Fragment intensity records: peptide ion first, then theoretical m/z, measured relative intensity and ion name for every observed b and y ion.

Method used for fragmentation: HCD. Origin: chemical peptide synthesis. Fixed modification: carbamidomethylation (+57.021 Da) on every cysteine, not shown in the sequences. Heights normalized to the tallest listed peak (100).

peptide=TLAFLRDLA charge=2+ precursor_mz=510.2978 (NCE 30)
215.139 48 b2
286.176 12 b3
474.267 6 y4
587.351 16 y5
734.420 30 y6
805.457 100 y7
817.457 4 b7
918.541 2 y8

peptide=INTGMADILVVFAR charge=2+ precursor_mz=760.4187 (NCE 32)
175.119 12 y1
228.134 48 b2
246.156 8 y2
329.182 13 b3
386.203 6 b4
393.224 28 y3
492.293 37 y4
517.244 2 b5
591.361 36 y5
703.308 4 b7
704.445 61 y6
816.392 3 b8
817.529 45 y7
929.476 2 b9
932.556 70 y8
1003.594 100 y9
1134.634 32 y10
1191.655 65 y11
1274.681 3 b12
1292.703 65 y12
1406.746 6 y13

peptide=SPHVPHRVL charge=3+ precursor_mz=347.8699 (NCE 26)
132.102 2 y1
185.092 11 b2
231.170 1 y2
262.669 4 y4 2+
311.195 15 y5 2+
322.151 6 b3
360.729 5 y6 2+
387.271 13 y3
406.220 1 b7 2+
429.259 21 y7 2+
455.754 2 b8 2+
477.785 12 y8 2+
524.330 13 y4
621.383 100 y5
720.452 12 y6

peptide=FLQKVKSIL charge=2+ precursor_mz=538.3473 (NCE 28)
132.102 23 y1
245.186 20 y2
261.160 90 b2
332.218 6 y3
372.742 3 b6 2+
389.218 28 b3
408.271 39 y7 2+
416.258 20 b7 2+
460.313 33 y4
464.813 57 y8 2+
472.800 78 b8 2+
517.313 13 b4
559.381 35 y5
616.382 40 b5
687.476 72 y6
744.477 20 b6
815.535 100 y7
831.509 32 b7
928.619 15 y8
944.593 11 b8

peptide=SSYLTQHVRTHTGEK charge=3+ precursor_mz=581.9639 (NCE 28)
147.113 13 y1
175.071 19 b2
276.155 3 y2
333.177 2 y3
338.135 12 b3
414.720 2 y7 2+
434.225 4 y4
451.219 3 b4
464.254 4 y8 2+
532.783 14 y9 2+
552.266 4 b5
596.813 12 y10 2+
647.337 91 y11 2+
703.879 100 y12 2+
785.410 86 y13 2+
799.390 7 b14 2+
828.432 3 y7
828.926 13 y14 2+

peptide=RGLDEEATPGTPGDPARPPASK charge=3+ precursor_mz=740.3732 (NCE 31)
147.113 4 y1
234.145 6 y2
350.667 3 b6 2+
386.185 4 b7 2+
402.235 1 y4
412.243 45 y8 2+
436.709 8 b8 2+
442.241 14 b4
469.756 3 y9 2+
499.287 16 y5
513.746 2 b10 2+
546.793 100 y11 2+
564.270 3 b11 2+
571.283 6 b5
597.317 7 y12 2+
655.389 3 y6
674.354 24 y14 2+
700.326 20 b6
724.878 2 y15 2+
726.426 3 y7
771.363 33 b7
823.478 91 y8
860.916 9 b17 2+
872.411 92 b8
938.505 8 y9
993.487 3 b20 2+
995.527 18 y10
1026.485 19 b10
1037.003 3 b21 2+
1092.580 72 y11
1127.533 40 b11
1193.627 2 y12
1250.649 6 y13
1281.607 2 b13
1347.702 11 y14
1396.634 11 b14

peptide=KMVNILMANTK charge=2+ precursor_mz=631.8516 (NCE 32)
147.113 100 y1
248.160 32 y2
260.143 18 b2
359.211 36 b3
362.203 36 y3
433.241 43 y4
564.281 64 y5
586.338 21 b5
677.365 86 y6
699.422 25 b6
790.449 32 y7
901.500 18 b8
904.492 64 y8
1003.560 71 y9
1134.601 46 y10

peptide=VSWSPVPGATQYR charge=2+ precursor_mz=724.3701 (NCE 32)
175.119 3 y1
187.108 8 b2
338.182 1 y2
373.187 4 b3
396.704 31 y7 2+
446.238 1 y8 2+
460.219 7 b4
466.241 1 y3
494.764 2 y9 2+
538.280 2 y10 2+
557.272 4 b5
567.289 3 y4
638.326 4 y5
656.340 2 b6
695.347 5 y6
792.400 100 y7
891.468 6 y8
988.521 79 y9
1075.553 22 y10
1261.632 2 y11

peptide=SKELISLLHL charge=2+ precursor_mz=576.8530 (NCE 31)
216.134 51 b2
269.161 100 y2
345.177 43 b3
382.245 23 y3
458.261 21 b4
495.329 12 y4
511.306 13 b9 2+
533.337 9 y9 2+
571.345 16 b5
582.361 54 y5
695.445 33 y6
808.529 51 y7
884.545 17 b8
937.572 73 y8

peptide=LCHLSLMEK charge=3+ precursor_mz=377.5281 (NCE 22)
147.113 9 y1
204.102 1 y3 2+
260.644 2 y4 2+
276.155 6 y2
304.160 13 y5 2+
306.152 9 b5 2+
360.702 2 y6 2+
407.196 19 y3
411.181 21 b3
429.231 8 y7 2+
509.246 100 y8 2+
520.280 13 y4
524.265 2 b4
607.312 31 y5
611.297 9 b5
720.396 9 y6
724.381 4 b6
855.422 2 b7